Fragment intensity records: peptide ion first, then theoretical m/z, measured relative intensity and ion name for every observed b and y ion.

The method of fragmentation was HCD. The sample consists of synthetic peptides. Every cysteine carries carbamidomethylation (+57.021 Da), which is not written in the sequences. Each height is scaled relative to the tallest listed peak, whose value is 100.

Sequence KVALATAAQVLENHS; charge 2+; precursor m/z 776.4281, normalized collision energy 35
- 228.171,28.7 [b_2]
- 243.109,100.0 [y_2]
- 299.208,40.7 [b_3]
- 357.152,64.9 [y_3]
- 363.729,1.7 [b_8++]
- 412.292,26.0 [b_4]
- 427.758,3.2 [b_9++]
- 449.225,2.3 [y_8++]
- 477.293,2.4 [b_10++]
- 483.329,21.3 [b_5]
- 486.194,43.9 [y_4]
- 584.377,11.0 [b_6]
- 598.356,2.5 [b_12++]
- 599.278,55.3 [y_5]
- 655.414,18.4 [b_7]
- 698.347,25.1 [y_6]
- 726.451,17.8 [b_8]
- 826.405,9.1 [y_7]
- 854.509,14.1 [b_9]
- 897.442,21.7 [y_8]
- 953.578,10.8 [b_10]
- 968.480,16.4 [y_9]
- 1066.662,3.7 [b_11]
- 1069.527,24.4 [y_10]
- 1140.564,23.9 [y_11]
- 1195.704,2.4 [b_12]
- 1253.648,8.0 [y_12]
- 1309.747,3.7 [b_13]
- 1324.686,12.7 [y_13]

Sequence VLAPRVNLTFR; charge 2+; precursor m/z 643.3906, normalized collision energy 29
- 175.119,100.0 [y_1]
- 213.160,95.7 [b_2]
- 284.197,25.3 [b_3]
- 501.796,40.6 [y_8++]
- 537.314,13.1 [y_9++]
- 593.856,8.9 [y_10++]
- 650.362,10.8 [y_5]
- 749.430,12.3 [y_6]
- 863.546,11.5 [b_8]
- 964.594,26.2 [b_9]
- 1111.662,43.5 [b_10]

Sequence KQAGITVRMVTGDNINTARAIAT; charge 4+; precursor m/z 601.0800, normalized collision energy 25
- 120.066,23.8 [y_1]
- 191.103,13.1 [y_2]
- 257.161,0.7 [b_2]
- 328.198,0.8 [b_3]
- 409.230,1.0 [y_8++]
- 491.261,1.0 [b_14+++]
- 528.956,3.6 [b_15+++]
- 531.325,2.7 [y_5]
- 542.818,8.4 [b_10++]
- 593.342,6.9 [b_11++]
- 600.653,10.9 [b_17+++]
- 601.656,5.4 [y_17+++]
- 602.362,8.8 [y_6]
- 621.853,2.2 [b_12++]
- 676.365,2.0 [b_19+++]
- 679.366,20.7 [b_13++]
- 700.044,23.1 [b_20+++]
- 703.410,14.3 [y_7]
- 736.388,100.0 [b_14++]
- 737.739,46.8 [b_21+++]
- 761.418,42.1 [b_22+++]
- 792.930,16.6 [b_15++]
- 817.453,28.7 [y_8]
- 849.951,3.2 [b_16++]
- 1014.044,1.5 [b_19++]

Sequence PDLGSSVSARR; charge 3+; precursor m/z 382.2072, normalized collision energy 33
- 175.119,87.3 [y_1]
- 213.087,35.6 [b_2]
- 245.148,4.1 [y_4++]
- 294.682,4.7 [y_5++]
- 338.198,6.7 [y_6++]
- 381.714,13.8 [y_7++]
- 410.225,51.9 [y_8++]
- 466.767,100.0 [y_9++]
- 489.289,19.1 [y_4]
- 524.281,92.2 [y_10++]
- 588.358,4.2 [y_5]
- 675.390,7.7 [y_6]
- 762.422,4.0 [y_7]
- 819.443,14.3 [y_8]

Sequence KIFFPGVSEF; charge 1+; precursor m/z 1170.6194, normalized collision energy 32
- 389.255,3.6 [b_3]
- 481.229,3.6 [y_4]
- 536.323,11.0 [b_4]
- 633.376,2.1 [b_5]
- 635.304,100.0 [y_6]
- 690.397,2.9 [b_6]
- 782.372,16.8 [y_7]
- 789.466,15.7 [b_7]
- 876.498,3.9 [b_8]
- 1005.540,4.4 [b_9]

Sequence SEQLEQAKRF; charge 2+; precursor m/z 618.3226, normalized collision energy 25
- 217.082,27.4 [b_2]
- 322.187,29.3 [y_2]
- 345.140,58.1 [b_3]
- 446.256,8.6 [y_7++]
- 450.282,14.8 [y_3]
- 458.225,23.5 [b_4]
- 510.285,100.0 [y_8++]
- 521.319,25.3 [y_4]
- 535.783,62.5 [b_9++]
- 574.807,16.3 [y_9++]
- 587.267,14.6 [b_5]
- 649.378,49.4 [y_5]
- 715.326,4.8 [b_6]
- 778.421,89.9 [y_6]
- 786.363,9.7 [b_7]
- 891.505,68.3 [y_7]
- 914.458,4.7 [b_8]
- 1019.563,29.7 [y_8]

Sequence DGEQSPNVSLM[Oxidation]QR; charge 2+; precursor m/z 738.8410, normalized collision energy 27
- 173.056,7.1 [b_2]
- 175.119,3.9 [y_1]
- 302.098,25.9 [b_3]
- 303.178,7.6 [y_2]
- 430.157,14.6 [b_4]
- 432.224,0.3 [y_7++]
- 450.213,13.1 [y_3]
- 480.750,21.2 [y_8++]
- 517.189,33.7 [b_5]
- 524.266,7.8 [y_9++]
- 563.297,10.0 [y_4]
- 588.296,6.1 [y_10++]
- 614.242,1.0 [b_6]
- 650.329,57.1 [y_5]
- 652.817,0.6 [y_11++]
- 681.328,0.8 [y_12++]
- 728.285,1.8 [b_7]
- 749.397,8.9 [y_6]
- 827.353,9.4 [b_8]
- 863.440,5.8 [y_7]
- 914.385,1.3 [b_9]
- 960.493,100.0 [y_8]
- 1027.469,0.9 [b_10]
- 1047.525,37.1 [y_9]
- 1174.505,0.4 [b_11]
- 1175.584,4.2 [y_10]

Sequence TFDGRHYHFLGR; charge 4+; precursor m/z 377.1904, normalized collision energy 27
- 175.119,5.1 [y_1]
- 232.140,12.0 [y_2]
- 246.650,2.1 [y_4++]
- 249.123,2.8 [b_2]
- 310.496,0.3 [y_7+++]
- 315.180,23.6 [y_5++]
- 338.823,0.2 [b_8+++]
- 345.224,31.1 [y_3]
- 357.670,0.3 [b_6++]
- 362.530,0.4 [y_8+++]
- 364.150,0.5 [b_3]
- 381.537,50.3 [y_9+++]
- 396.711,6.2 [y_6++]
- 419.879,79.8 [y_10+++]
- 439.201,0.5 [b_7++]
- 465.241,3.9 [y_7++]
- 468.902,100.0 [y_11+++]
- 492.293,59.9 [y_4]
- 507.731,2.2 [b_8++]
- 543.291,0.6 [y_8++]
- 571.802,13.2 [y_9++]
- 577.273,0.6 [b_5]
- 581.265,0.4 [b_9++]
- 714.332,0.6 [b_6]
- 792.415,1.9 [y_6]
- 877.395,1.2 [b_7]
- 929.474,0.4 [y_7]

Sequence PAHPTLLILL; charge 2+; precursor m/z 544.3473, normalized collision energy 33
- 132.102,14.1 [y_1]
- 245.186,38.8 [y_2]
- 252.632,0.7 [b_5++]
- 306.156,18.3 [b_3]
- 309.174,4.3 [b_6++]
- 358.270,0.7 [y_3]
- 365.716,11.0 [b_7++]
- 403.209,0.8 [b_4]
- 422.258,2.4 [b_8++]
- 478.800,0.3 [b_9++]
- 504.257,3.9 [b_5]
- 617.341,27.2 [b_6]
- 730.425,100.0 [b_7]
- 843.509,71.4 [b_8]
- 956.593,7.1 [b_9]

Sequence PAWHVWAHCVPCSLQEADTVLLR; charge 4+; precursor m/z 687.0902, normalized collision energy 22
- 175.119,11.2 [y_1]
- 288.203,9.2 [y_2]
- 401.287,13.7 [y_3]
- 500.355,30.7 [y_4]
- 522.788,37.5 [y_9++]
- 530.236,9.4 [b_13+++]
- 579.330,8.1 [y_10++]
- 601.403,8.5 [y_5]
- 610.617,41.7 [b_15+++]
- 622.793,37.9 [b_10++]
- 653.631,88.2 [b_16+++]
- 671.319,13.5 [b_11++]
- 716.430,50.0 [y_6]
- 749.335,30.1 [b_19+++]
- 751.334,26.2 [b_12++]
- 787.467,57.9 [y_7]
- 794.850,100.0 [b_13++]
- 851.393,88.8 [b_14++]
- 915.422,60.1 [b_15++]
- 916.510,73.9 [y_8]
- 979.943,26.1 [b_16++]
- 1044.568,40.0 [y_9]
- 1244.578,14.1 [b_10]

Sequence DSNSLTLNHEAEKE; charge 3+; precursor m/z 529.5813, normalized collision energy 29
- 148.060,53.6 [y_1]
- 203.066,34.2 [b_2]
- 276.155,20.3 [y_2]
- 317.109,5.9 [b_3]
- 371.672,5.8 [y_6++]
- 404.141,12.3 [b_4]
- 405.198,6.5 [y_3]
- 428.693,11.2 [y_7++]
- 476.235,9.7 [y_4]
- 485.235,34.8 [y_8++]
- 535.759,100.0 [y_9++]
- 592.301,49.7 [y_10++]
- 605.278,9.1 [y_5]
- 635.817,58.4 [y_11++]
- 692.839,44.4 [y_12++]
- 736.355,5.8 [y_13++]
- 742.337,9.9 [y_6]
- 856.380,11.5 [y_7]
- 969.464,8.2 [y_8]
- 1070.511,10.8 [y_9]

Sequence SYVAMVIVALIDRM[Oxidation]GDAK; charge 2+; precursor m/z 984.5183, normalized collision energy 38
- 147.113,9.7 [y_1]
- 218.150,16.0 [y_2]
- 251.103,97.9 [b_2]
- 350.171,100.0 [b_3]
- 390.198,2.7 [y_4]
- 421.208,80.3 [b_4]
- 537.234,1.2 [y_5]
- 552.249,38.7 [b_5]
- 651.317,21.4 [b_6]
- 693.335,13.2 [y_6]
- 764.401,5.3 [b_7]
- 808.362,6.6 [y_7]
- 859.471,1.2 [y_16++]
- 921.446,10.3 [y_8]
- 1034.530,8.6 [y_9]
- 1105.567,18.4 [y_10]
- 1204.635,15.9 [y_11]
- 1317.719,16.6 [y_12]
- 1416.788,6.3 [y_13]

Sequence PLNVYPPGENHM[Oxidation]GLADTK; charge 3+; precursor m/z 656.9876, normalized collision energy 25
- 147.113,3.3 [y_1]
- 211.144,21.5 [b_2]
- 248.160,28.8 [y_2]
- 325.187,28.3 [b_3]
- 363.187,1.5 [y_3]
- 424.255,24.3 [b_4]
- 434.225,1.9 [y_4]
- 444.716,1.8 [y_8++]
- 501.737,1.9 [y_9++]
- 566.259,0.5 [y_10++]
- 587.319,16.4 [b_5]
- 594.769,1.4 [y_11++]
- 604.330,2.4 [y_6]
- 643.296,7.9 [y_12++]
- 683.316,6.2 [b_12++]
- 691.822,100.0 [y_13++]
- 751.365,1.8 [y_7]
- 768.369,0.9 [b_14++]
- 773.354,36.2 [y_14++]
- 822.888,4.4 [y_15++]
- 861.401,5.4 [b_16++]
- 879.909,16.7 [y_16++]
- 888.424,0.7 [y_8]
- 936.451,5.6 [y_17++]
- 1002.467,0.8 [y_9]
- 1285.584,3.4 [y_12]
- 1365.626,0.5 [b_12]
- 1382.637,5.1 [y_13]

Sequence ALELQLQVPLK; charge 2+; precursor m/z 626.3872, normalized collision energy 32
- 147.113,24.7 [y_1]
- 185.128,73.6 [b_2]
- 260.197,8.1 [y_2]
- 314.171,41.1 [b_3]
- 357.250,100.0 [y_3]
- 427.255,9.9 [b_4]
- 456.318,19.4 [y_4]
- 555.314,7.5 [b_5]
- 584.377,15.0 [y_5]
- 697.461,37.0 [y_6]
- 825.519,31.6 [y_7]
- 938.603,30.9 [y_8]
- 1067.646,23.1 [y_9]